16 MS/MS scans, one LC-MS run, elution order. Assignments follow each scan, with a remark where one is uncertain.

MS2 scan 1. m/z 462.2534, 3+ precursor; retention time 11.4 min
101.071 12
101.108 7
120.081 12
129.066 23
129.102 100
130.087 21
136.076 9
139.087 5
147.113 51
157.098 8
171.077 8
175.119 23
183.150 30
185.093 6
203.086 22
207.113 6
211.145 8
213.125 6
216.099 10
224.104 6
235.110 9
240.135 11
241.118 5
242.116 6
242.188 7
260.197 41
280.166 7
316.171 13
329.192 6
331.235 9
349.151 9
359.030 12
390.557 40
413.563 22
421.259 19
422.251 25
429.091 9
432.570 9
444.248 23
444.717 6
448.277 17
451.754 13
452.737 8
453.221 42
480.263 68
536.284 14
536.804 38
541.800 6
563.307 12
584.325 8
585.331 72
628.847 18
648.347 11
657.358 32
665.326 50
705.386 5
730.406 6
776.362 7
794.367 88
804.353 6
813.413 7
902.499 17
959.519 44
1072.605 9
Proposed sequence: AGSPIGPNKDTSIK 99%
Cleavages seen: 10 of 13; Observed mass: 1383.738 Da; Stretches of unproven order: P7-K9, T11-S12
Peaks accounted for: y1 +K at 147.113, y2 +I at 260.197, y4 +TS at 448.277, y5 +D at 563.307, y8 +PNK at 902.499, y8^2 at 451.754, y9 +G at 959.519, y9^2 at 480.263, y10 +I at 1072.605, y10^2 at 536.804, y11^2 +P at 585.331, y11^3 at 390.557, y12^2 +S at 628.847, y13^2 +G at 657.358, b2 +AG at 129.066, b3 +S at 216.099, y1-H2O at 129.102, y1-NH3 at 130.087, y2-H2O at 242.188, y13-H2O^2 at 648.347, a2 at 101.071, internal SP-CO at 157.098, internal PI-CO at 183.150, internal SP at 185.093, internal PI at 211.145, internal GSP-H2O at 224.104, internal GSP at 242.116, Imm-K at 101.108

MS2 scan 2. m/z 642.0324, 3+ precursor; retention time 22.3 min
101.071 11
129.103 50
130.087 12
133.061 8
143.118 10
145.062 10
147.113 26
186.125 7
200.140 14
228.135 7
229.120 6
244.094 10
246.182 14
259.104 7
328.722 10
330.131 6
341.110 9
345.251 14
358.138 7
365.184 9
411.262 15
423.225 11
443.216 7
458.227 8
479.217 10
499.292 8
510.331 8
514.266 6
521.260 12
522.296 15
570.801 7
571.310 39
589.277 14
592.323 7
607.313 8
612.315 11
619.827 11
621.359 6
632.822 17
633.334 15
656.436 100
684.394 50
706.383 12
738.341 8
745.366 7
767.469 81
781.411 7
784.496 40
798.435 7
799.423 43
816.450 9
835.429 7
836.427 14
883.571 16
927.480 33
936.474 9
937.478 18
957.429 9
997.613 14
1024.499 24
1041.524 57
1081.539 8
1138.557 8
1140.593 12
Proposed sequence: KAEELLDQNVQPTIVVK 75%
Observed mass: 1923.075 Da
Peaks accounted for: y1 +K at 147.113, y2 +V at 246.182, y3 +V at 345.251, y6 +PTI at 656.436, y6^2 at 328.722, y7 +Q at 784.496, y8 +V at 883.571, y9 +N at 997.613, b2 +KA at 200.140, b4 +EE at 458.227, b5 +L at 571.310, b6 +L at 684.394, b7 +D at 799.423, b8 +Q at 927.480, b9 +N at 1041.524, b10 +V at 1140.593, b10^2 at 570.801, y1-H2O at 129.103, y1-NH3 at 130.087, y7-NH3 at 767.469, b7-H2O at 781.411, b9-NH3 at 1024.499, internal VQ at 228.135, internal LD at 229.120, internal DQ at 244.094, internal AEE at 330.131, internal DQN at 358.138, internal PTIV at 411.262, internal AEEL at 443.216, internal PTIVV at 510.331, Imm-Q at 101.071

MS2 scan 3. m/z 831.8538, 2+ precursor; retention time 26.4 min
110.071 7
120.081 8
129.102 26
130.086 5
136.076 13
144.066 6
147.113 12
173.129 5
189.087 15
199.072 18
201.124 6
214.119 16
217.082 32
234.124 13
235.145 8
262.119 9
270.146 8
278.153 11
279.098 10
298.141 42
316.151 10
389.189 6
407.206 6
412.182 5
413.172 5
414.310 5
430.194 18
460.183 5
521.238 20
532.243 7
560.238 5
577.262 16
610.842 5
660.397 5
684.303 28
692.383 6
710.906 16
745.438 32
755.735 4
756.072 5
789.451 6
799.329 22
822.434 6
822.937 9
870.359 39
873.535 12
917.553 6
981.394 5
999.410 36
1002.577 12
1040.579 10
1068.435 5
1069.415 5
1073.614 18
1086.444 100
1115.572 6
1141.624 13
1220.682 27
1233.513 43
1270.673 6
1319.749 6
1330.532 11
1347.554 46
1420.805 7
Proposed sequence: DTVNFSEADYNEMK 99%
Cleavages seen: 11 of 13; Observed mass: 1661.693 Da; Stretches of unproven order: D1-T2, N11-E12
Peaks accounted for: y1 +K at 147.113, y2 +M at 278.153, y4 +NE at 521.238, y5 +Y at 684.303, y6 +D at 799.329, y7 +A at 870.359, y8 +E at 999.410, y9 +S at 1086.444, y10 +F at 1233.513, y11 +N at 1347.554, b2 +DT at 217.082, b3 +V at 316.151, b4 +N at 430.194, b5 +F at 577.262, y1-H2O at 129.102, y1-NH3 at 130.086, y3-H2O at 389.189, y8-H2O at 981.394, y9-H2O at 1068.435, y9-NH3 at 1069.415, y11-NH3 at 1330.532, b2-H2O at 199.072, b3-H2O at 298.141, b4-H2O at 412.182, b4-NH3 at 413.172, b5-NH3 at 560.238, a2 at 189.087, internal TV-CO at 173.129, internal TV at 201.124, internal VN at 214.119, internal NF-CO at 234.124, internal NF at 262.119, internal DY at 279.098, Imm-F at 120.081, Imm-Y at 136.076

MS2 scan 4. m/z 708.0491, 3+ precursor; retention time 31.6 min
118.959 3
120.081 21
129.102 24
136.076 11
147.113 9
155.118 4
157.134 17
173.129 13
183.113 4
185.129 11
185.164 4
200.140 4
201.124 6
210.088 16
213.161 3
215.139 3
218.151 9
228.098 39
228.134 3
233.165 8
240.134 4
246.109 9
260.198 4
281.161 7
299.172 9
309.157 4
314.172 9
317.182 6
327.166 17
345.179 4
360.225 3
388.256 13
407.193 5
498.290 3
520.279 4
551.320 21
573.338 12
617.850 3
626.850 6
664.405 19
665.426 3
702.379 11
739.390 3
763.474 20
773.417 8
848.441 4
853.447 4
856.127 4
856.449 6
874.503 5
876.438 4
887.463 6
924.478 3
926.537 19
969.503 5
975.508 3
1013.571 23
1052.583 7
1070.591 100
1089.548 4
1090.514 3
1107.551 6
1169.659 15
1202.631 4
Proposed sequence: AIELAFKELGYNAEGGVAAAK 99%
Cleavages seen: 13 of 20; Observed mass: 2121.125 Da; Stretches of unproven order: A1-I2, K7-L9, G10-Y11, G15-V17
Peaks accounted for: y1 +K at 147.113, y2 +A at 218.151, y4 +AA at 360.225, y7 +GGV at 573.338, y8 +E at 702.379, y9 +A at 773.417, y10 +N at 887.463, y12 +GY at 1107.551, y15^2 +KEL at 739.390, y17^2 +AF at 848.441, y19^2 +EL at 969.503, b2 +AI at 185.129, b3 +E at 314.172, b5 +LA at 498.290, y1-H2O at 129.102, y2-H2O at 200.140, y2-NH3 at 201.124, y12-NH3 at 1090.514, a2 at 157.134, internal GVA at 228.134, internal GVAA at 299.172, Imm-F at 120.081, Imm-Y at 136.076

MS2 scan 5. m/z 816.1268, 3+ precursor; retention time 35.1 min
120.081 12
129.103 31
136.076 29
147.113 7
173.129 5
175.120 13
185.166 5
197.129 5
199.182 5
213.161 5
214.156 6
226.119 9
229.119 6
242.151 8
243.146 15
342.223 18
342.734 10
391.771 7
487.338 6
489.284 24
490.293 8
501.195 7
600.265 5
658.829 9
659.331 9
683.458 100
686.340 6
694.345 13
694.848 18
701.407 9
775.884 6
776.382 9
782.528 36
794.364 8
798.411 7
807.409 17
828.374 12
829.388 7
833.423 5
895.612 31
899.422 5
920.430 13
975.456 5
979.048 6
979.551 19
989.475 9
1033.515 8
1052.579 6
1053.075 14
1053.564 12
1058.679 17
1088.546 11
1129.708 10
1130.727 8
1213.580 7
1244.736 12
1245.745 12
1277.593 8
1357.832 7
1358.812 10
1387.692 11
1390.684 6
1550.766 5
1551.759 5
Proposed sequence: NKVFPSSNDVLDAYIVPVALKR at M+1 99%
Cleavages seen: 13 of 21; Observed mass: 2445.359 Da (M+1 peak); Stretches of unproven order: N1-K2, P5-D9, P17-V18, A19-K21
Peaks accounted for: y1 +R at 175.120, y4 +ALK at 487.338, y6 +PV at 683.458, y7 +V at 782.528, y7^2 at 391.771, y8 +I at 895.612, y9 +Y at 1058.679, y10 +A at 1129.708, y11 +D at 1244.736, y12 +L at 1357.832, y18^2 at 979.048, y19^2 +F at 1052.579, b2 +NK at 243.146, b4 +VF at 489.284, b9 at 989.475, b10 +V at 1088.546, b12^2 +LD at 658.829, b13 +A at 1387.692, b13^2 at 694.345, b14 +Y at 1550.766, b14^2 at 775.884, b2-NH3 at 226.119, internal VL-CO at 185.166, internal VP at 197.129, internal VL at 213.161, internal LD at 229.119, internal PSSND at 501.195, internal PSSNDV at 600.265, Imm-F at 120.081, Imm-Y at 136.076, b12^2 iso1 at 659.331, b13^2 iso1 at 694.848, b14^2 iso1 at 776.382, y18^2 iso1 at 979.551, y19^2 iso1 at 1053.075, y11 iso1 at 1245.745, b14 iso1 at 1551.759

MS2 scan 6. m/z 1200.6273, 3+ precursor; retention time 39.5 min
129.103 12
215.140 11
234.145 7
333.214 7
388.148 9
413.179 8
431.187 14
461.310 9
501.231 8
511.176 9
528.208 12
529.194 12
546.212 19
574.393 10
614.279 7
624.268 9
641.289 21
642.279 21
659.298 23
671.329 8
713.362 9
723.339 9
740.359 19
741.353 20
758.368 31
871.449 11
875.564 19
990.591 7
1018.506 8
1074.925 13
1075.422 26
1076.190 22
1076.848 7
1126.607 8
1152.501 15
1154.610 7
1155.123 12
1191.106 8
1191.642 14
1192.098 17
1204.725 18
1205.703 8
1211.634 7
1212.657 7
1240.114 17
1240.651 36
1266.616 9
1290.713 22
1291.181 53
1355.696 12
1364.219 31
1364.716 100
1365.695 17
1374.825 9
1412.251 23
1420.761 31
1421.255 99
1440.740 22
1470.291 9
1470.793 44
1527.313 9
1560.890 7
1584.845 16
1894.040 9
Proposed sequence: SASNADLVIFTGN[Deamidated]GGSTIASSSGEGITLDSTILKVSK at M+1 90%
Cleavages seen: 17 of 36; Observed mass: 3598.860 Da (M+1 peak); Stretches of unproven order: S1-A5, G12-N13, G14-S22, G23-E24, G25-I26, T27-L28, S30-I32, S36-K37
Peaks accounted for: y2 +SK at 234.145, y3 +V at 333.214, y4 +K at 461.310, y5 +L at 574.393, y8 +STI at 875.564, y9 +D at 990.591, y11 +TL at 1204.725, y13 +GI at 1374.825, y15 +GE at 1560.890, y24^2 at 1154.610, y26^2 +GN[Deamidated] at 1240.651, y27^2 +T at 1291.181, y28^2 +F at 1364.716, y29^2 +I at 1421.255, y30^2 +V at 1470.793, y31^2 +L at 1527.313, y32^2 +D at 1584.845, b5 at 431.187, b6 +D at 546.212, b7 +L at 659.298, b8 +V at 758.368, b9 +I at 871.449, b10 +F at 1018.506, y1-H2O at 129.103, y28-H2O^2 at 1355.696, y29-H2O^2 at 1412.251, b5-H2O at 413.179, b6-H2O at 528.208, b6-NH3 at 529.194, b7-H2O at 641.289, b7-NH3 at 642.279, b8-H2O at 740.359, b8-NH3 at 741.353, internal TI at 215.140, internal SNAD at 388.148

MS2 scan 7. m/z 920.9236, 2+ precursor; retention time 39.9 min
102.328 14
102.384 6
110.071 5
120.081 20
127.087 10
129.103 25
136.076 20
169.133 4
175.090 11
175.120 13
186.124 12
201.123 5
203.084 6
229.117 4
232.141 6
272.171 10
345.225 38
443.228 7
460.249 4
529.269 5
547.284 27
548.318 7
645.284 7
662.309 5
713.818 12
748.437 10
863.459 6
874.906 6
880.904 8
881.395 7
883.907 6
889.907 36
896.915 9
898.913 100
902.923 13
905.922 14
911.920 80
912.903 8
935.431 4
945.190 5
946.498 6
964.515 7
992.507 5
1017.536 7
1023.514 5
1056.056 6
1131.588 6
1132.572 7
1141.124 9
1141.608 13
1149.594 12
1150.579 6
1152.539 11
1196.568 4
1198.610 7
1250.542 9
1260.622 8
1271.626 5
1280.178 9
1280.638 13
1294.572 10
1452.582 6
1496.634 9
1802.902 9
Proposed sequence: ALTEVWAEQLDSDLGR plus a calcium ion in place of two protons (+37.947 Da), site not determined 40%
Observed mass: 1839.833 Da
Peaks accounted for: y1 +R at 175.120, y2 +G at 232.141, y3 +L at 345.225, y4 +D at 460.249, y5 +S at 547.284, y6 +D at 662.309, b11 at 1294.572, b13 +SD at 1496.634, y4-NH3 at 443.228, y5-H2O at 529.269, y6-NH3 at 645.284, y11-H2O at 1271.626, precursor-H2O^2 at 911.920

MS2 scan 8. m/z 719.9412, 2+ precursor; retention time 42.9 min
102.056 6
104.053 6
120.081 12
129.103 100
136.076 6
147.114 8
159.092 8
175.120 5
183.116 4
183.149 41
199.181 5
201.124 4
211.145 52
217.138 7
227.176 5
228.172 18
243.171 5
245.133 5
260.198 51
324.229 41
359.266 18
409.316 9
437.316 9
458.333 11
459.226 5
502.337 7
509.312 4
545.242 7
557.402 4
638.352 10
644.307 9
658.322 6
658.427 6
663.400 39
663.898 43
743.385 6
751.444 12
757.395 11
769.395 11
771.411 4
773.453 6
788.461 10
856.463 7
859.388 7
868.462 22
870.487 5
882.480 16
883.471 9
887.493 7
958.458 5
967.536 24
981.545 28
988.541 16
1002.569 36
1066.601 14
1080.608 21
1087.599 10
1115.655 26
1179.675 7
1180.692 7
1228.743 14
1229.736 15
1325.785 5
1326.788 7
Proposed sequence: IPLLGQEMVVVKL 99%
Cleavages seen: 9 of 12; Observed mass: 1437.868 Da; Stretches of unproven order: G5-E7, K12-L13
Peaks accounted for: y2 +KL at 260.198, y3 +V at 359.266, y4 +V at 458.333, y5 +V at 557.402, y9 at 1002.569, y10 +L at 1115.655, y11 +L at 1228.743, y12 +P at 1325.785, y12^2 at 663.400, b2 +IP at 211.145, b3 +L at 324.229, b4 +L at 437.316, b7 +GQE at 751.444, b8 +M at 882.480, b9 +V at 981.545, b10 +V at 1080.608, b11 +V at 1179.675, y2-NH3 at 243.171, a2 at 183.149, a4 at 409.316, internal LL-CO at 199.181, internal LL at 227.176, internal VK at 228.172, internal EMVV at 459.226, internal PLLGQ at 509.312, internal PLLGQE at 638.352, Imm-E at 102.056, Imm-M at 104.053, y12^2 iso1 at 663.898, y12 iso1 at 1326.788

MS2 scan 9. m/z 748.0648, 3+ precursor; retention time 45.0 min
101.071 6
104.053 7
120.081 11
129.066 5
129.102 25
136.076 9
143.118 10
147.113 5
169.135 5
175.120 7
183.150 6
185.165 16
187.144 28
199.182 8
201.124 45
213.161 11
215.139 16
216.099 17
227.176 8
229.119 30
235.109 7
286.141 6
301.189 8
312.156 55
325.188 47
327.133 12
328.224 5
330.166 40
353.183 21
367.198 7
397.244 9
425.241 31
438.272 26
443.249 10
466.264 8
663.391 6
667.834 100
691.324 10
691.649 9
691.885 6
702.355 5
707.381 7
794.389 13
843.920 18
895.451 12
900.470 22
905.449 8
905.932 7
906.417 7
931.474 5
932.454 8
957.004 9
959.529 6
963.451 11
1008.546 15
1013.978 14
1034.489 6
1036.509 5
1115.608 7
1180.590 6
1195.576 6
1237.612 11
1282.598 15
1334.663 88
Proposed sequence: DLTIIVN[Ammonia-loss]GVPGGDLGMFMKGPK 70%
Observed mass: 2241.173 Da
Peaks accounted for: y1 +K at 147.113, y3 +GP at 301.189, y6 +FMK at 707.381, y8 +GM at 895.451, y9 +L at 1008.546, y11 +GD at 1180.590, y12 +G at 1237.612, y13 +P at 1334.663, y13^2 at 667.834, y16^2 +N[Ammonia-loss]GV at 794.389, y17^2 +V at 843.920, y18^2 +I at 900.470, y19^2 +I at 957.004, b2 +DL at 229.119, b3 +T at 330.166, b4 +I at 443.249, y1-H2O at 129.102, b3-H2O at 312.156, b4-H2O at 425.241, a2 at 201.124, internal IV-CO at 185.165, internal LT-CO at 187.144, internal II-CO at 199.182, internal IV at 213.161, internal LT at 215.139, internal II at 227.176, internal GDL at 286.141, internal PGGD at 327.133, internal LTI at 328.224, internal VN[Ammonia-loss]GV at 353.183, internal IVN[Ammonia-loss]G at 367.198, Imm-M at 104.053, Imm-F at 120.081

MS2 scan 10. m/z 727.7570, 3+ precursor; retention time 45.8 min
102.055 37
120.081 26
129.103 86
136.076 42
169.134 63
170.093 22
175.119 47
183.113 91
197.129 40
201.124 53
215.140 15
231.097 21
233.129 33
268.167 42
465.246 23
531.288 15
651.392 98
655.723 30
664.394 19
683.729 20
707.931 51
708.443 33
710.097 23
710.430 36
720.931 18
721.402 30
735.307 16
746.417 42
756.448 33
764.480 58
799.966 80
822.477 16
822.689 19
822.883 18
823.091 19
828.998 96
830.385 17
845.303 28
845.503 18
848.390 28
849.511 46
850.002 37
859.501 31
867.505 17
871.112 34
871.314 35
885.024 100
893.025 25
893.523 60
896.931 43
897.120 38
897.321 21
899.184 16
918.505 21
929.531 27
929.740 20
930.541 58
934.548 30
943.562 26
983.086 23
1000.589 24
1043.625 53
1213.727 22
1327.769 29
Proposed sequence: GGTPVAVSAINGIIALSKNERI at M+1 99%
Cleavages seen: 14 of 21; Observed mass: 2180.249 Da (M+1 peak); Stretches of unproven order: G1-T3, G12-I13, S17-K18, N19-I22
Peaks accounted for: y4 at 531.288, y6 +SK at 746.417, y7 +L at 859.501, y8 +A at 930.541, y9 +I at 1043.625, y11 +GI at 1213.727, y12 +N at 1327.769, y12^2 at 664.394, y13^2 +I at 720.931, y14^2 +A at 756.448, y15^2 +S at 799.966, y16^2 +V at 849.511, y17^2 +A at 885.024, y18^2 +V at 934.548, y19^2 +P at 983.086, y19^3 at 655.723, b6-H2O at 465.246, internal PVA at 268.167, Imm-E at 102.055

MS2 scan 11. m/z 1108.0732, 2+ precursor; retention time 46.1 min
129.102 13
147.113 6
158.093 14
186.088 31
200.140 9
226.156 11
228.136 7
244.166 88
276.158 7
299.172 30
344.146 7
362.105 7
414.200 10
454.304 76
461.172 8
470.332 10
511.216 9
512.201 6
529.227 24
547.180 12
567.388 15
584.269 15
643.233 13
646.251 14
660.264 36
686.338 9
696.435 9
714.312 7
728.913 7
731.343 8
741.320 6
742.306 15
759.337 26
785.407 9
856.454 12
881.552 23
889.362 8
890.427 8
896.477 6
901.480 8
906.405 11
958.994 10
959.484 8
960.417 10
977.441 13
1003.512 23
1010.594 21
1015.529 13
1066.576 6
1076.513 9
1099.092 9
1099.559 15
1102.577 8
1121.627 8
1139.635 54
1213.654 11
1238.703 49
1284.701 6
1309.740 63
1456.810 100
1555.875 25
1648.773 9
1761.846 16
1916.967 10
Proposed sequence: NAIDDMVFAVEEGKEIPLPK 99%
Cleavages seen: 16 of 19; Observed mass: 2214.132 Da; Stretches of unproven order: N1-A2, G13-K14, P17-L18
Peaks accounted for: y1 +K at 147.113, y2 +P at 244.166, y4 +PL at 454.304, y5 +I at 567.388, y6 +E at 696.435, y8 +GK at 881.552, y9 +E at 1010.594, y10 +E at 1139.635, y11 +V at 1238.703, y12 +A at 1309.740, y13 +F at 1456.810, y13^2 at 728.913, y14 +V at 1555.875, y16^2 +DM at 901.480, y17 +D at 1916.967, y17^2 at 958.994, y18^2 +I at 1015.529, b2 +NA at 186.088, b3 +I at 299.172, b4 +D at 414.200, b5 +D at 529.227, b6 +M at 660.264, b7 +V at 759.337, b8 +F at 906.405, b9 +A at 977.441, b10 +V at 1076.513, b15 at 1648.773, b16 +I at 1761.846, y1-H2O at 129.102, y2-H2O at 226.156, y10-H2O at 1121.627, b5-H2O at 511.216, b5-NH3 at 512.201, b7-H2O at 741.320, b7-NH3 at 742.306, b9-NH3 at 960.417, a2 at 158.093, a7 at 731.343, precursor-NH3^2 at 1099.559, internal IDD at 344.146, internal DDM at 362.105, internal DDMV at 461.172

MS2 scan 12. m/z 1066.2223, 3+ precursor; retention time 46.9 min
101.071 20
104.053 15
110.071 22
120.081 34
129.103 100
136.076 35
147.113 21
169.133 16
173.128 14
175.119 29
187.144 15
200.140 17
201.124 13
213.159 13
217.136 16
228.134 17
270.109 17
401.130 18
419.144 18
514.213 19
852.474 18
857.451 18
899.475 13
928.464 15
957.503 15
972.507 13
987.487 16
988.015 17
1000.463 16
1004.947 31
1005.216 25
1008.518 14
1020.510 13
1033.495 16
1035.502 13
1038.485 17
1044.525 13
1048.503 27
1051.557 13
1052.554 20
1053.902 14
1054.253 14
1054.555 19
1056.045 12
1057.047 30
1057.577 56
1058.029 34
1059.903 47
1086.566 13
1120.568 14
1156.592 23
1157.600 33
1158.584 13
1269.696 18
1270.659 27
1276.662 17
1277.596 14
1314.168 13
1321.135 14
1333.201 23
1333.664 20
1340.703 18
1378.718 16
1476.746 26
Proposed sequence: DTDSILFTSDKIQYNLAIAQNIDAHFLK at M+2 30% / DTDSILFTSDKIQYN[Deamidated]LAIAQNIDAHFLK at M+1 15%
Either deamidation, or the instrument picked a heavier isotope.
Observed mass: 3195.645 Da (M+2 peak)
Peaks accounted for (first sequence): y1 +K at 147.113, y8 at 957.503, y10 +AQ at 1156.592, y11 +I at 1269.696, b4 at 419.144, y1-H2O at 129.103, y15-NH3^2 at 857.451, b4-H2O at 401.130, b5-H2O at 514.213, Imm-Q at 101.071, Imm-H at 110.071, Imm-F at 120.081, Imm-Y at 136.076, y10 iso1 at 1157.600

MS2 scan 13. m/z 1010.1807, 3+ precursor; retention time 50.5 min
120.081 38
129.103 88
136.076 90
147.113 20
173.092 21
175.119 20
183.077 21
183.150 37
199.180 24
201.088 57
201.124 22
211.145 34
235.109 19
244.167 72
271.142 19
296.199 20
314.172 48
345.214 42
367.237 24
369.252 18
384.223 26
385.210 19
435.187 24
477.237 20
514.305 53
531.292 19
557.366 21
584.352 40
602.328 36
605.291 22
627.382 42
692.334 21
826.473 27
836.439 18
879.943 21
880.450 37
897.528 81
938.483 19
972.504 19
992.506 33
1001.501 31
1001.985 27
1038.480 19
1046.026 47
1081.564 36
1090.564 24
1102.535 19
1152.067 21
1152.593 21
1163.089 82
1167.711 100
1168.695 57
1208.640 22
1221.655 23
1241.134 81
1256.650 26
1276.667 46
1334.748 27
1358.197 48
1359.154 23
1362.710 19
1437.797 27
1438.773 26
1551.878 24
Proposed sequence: EAIYAGVYAPLNDADFEPDSIVVLVTPK with a sodium ion in place of a proton (+21.982 Da); the site is not settled 40%
Observed mass: 3027.520 Da
Peaks accounted for: y1 +K at 147.113, y2 +P at 244.167, y3 +T at 345.214, y5 +LV at 557.366, y11 at 1167.711, y11^2 at 584.352, y19^2 at 1046.026, y20^2 +A at 1081.564, y21^2 +Y at 1163.089, y23^2 +GV at 1241.134, y24^2 +A at 1276.667, y25^2 +Y at 1358.197, b2 +EA at 201.088, b3 +I at 314.172, b4 +Y at 477.237, b6 +AG at 605.291, y1-H2O at 129.103, y7-H2O^2 at 369.252, b2-H2O at 183.077, a2 at 173.092, internal PL-CO at 183.150, internal SI at 201.124, internal PL at 211.145, internal YA at 235.109, Imm-F at 120.081, Imm-Y at 136.076

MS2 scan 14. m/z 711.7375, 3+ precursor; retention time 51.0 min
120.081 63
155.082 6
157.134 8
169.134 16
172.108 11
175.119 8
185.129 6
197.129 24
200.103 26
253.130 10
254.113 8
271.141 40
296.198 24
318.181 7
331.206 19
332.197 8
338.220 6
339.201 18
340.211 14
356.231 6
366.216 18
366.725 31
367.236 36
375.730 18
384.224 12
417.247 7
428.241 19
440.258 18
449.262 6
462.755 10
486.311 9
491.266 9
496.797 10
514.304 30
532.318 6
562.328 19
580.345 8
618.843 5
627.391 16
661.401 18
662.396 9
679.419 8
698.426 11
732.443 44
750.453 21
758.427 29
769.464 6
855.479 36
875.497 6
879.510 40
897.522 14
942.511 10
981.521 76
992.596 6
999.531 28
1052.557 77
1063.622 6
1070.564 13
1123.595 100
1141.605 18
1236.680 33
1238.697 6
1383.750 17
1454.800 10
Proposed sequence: unassigned
Observed mass: 2132.191 Da

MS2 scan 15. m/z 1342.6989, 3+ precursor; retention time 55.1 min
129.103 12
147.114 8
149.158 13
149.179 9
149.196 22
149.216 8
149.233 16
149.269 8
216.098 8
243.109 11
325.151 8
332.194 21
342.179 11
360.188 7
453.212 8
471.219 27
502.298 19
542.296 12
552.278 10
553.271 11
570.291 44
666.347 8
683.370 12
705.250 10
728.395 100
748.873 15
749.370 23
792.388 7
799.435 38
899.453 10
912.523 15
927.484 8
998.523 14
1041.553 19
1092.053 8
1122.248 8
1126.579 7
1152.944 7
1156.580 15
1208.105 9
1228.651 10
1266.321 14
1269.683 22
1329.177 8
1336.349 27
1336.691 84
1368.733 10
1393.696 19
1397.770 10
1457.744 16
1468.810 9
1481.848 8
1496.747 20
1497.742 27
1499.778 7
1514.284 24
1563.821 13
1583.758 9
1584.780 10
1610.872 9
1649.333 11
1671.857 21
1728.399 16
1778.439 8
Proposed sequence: EVNQVISEVLKEIETMSLEEQQAKLDELAPEGLGQK at M+1 50% / EVNQVISEVLKEIETMSLEEQQAKLDEIAPEGLGQK at M+1 50%
These differ only by I and L, which have the same mass.
Observed mass: 4025.075 Da (M+1 peak)
Peaks accounted for (first sequence): y1 +K at 147.114, y3 +GQ at 332.194, y5 +GL at 502.298, y7 +PE at 728.395, y8 +A at 799.435, y9 +L at 912.523, y10 +E at 1041.553, y11 +D at 1156.580, y12 +L at 1269.683, y13 +K at 1397.770, y14 +A at 1468.810, y17^2 +EQQ at 927.484, y20^2 +SLE at 1092.053, y22^2 +TM at 1208.105, y24^2 +IE at 1329.177, y25^2 +E at 1393.696, y26^2 +K at 1457.744, y27^2 +L at 1514.284, y28^2 +V at 1563.821, y30^2 +SE at 1671.857, y31^2 +I at 1728.399, y34^3 +NQV at 1266.321, b4 at 471.219, b5 +V at 570.291, b6 +I at 683.370, b8 +SE at 899.453, b9 +V at 998.523, b12 +LKE at 1368.733, b13 +I at 1481.848, b14 +E at 1610.872, b29^2 at 1649.333, y1-H2O at 129.103, b3-H2O at 325.151, b4-H2O at 453.212, b5-H2O at 552.278, b5-NH3 at 553.271, b6-NH3 at 666.347, a5 at 542.296, precursor-H2O^3 at 1336.349, precursor-NH3^3 at 1336.691, internal NQ at 243.109, internal VNQ at 342.179

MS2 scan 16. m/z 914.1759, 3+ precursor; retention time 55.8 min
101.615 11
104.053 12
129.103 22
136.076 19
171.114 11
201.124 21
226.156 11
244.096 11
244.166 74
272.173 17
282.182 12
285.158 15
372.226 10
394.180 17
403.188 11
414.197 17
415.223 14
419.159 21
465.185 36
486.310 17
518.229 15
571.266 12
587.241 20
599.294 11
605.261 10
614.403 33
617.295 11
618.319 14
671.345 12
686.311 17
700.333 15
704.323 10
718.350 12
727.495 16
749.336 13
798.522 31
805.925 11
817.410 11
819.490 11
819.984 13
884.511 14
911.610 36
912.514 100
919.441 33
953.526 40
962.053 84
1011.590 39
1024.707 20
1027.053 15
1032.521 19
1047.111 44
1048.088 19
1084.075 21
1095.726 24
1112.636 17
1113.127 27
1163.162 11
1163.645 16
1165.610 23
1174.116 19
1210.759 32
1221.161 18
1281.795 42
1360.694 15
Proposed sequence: ISVDTMAVVGEENLADAILAIKTLPR at M+1 99%
Cleavages seen: 18 of 25; Observed mass: 2739.506 Da (M+1 peak); Stretches of unproven order: I1-S2, V3-D4, G10-E11, E12-L14, T23-L24, P25-R26
Peaks accounted for: y2 +PR at 272.173, y4 +TL at 486.310, y5 +K at 614.403, y6 +I at 727.495, y7 +A at 798.522, y8 +L at 911.610, y9 +I at 1024.707, y10 +A at 1095.726, y11 +D at 1210.759, y12 +A at 1281.795, y15^2 +ENL at 819.490, y17^2 +GE at 912.514, y18^2 +V at 962.053, y19^2 +V at 1011.590, y20^2 +A at 1047.111, y21^2 +M at 1112.636, y22^2 +T at 1163.162, b2 +IS at 201.124, b4 +VD at 415.223, b7 +TMA at 718.350, b8 +V at 817.410, y18-NH3^2 at 953.526, b3-H2O at 282.182, b7-H2O at 700.333, internal AV at 171.114, internal EN at 244.096, internal SVDT at 403.188, Imm-M at 104.053, y15^2 iso1 at 819.984

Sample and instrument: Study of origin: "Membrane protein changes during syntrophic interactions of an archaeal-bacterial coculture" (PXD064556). Species listed for the study: Nitratidesulfovibrio vulgaris str. Hildenborough and Methanococcus maripaludis S2. Digested with trypsin. Measured on Orbitrap Exploris 480 (HCD).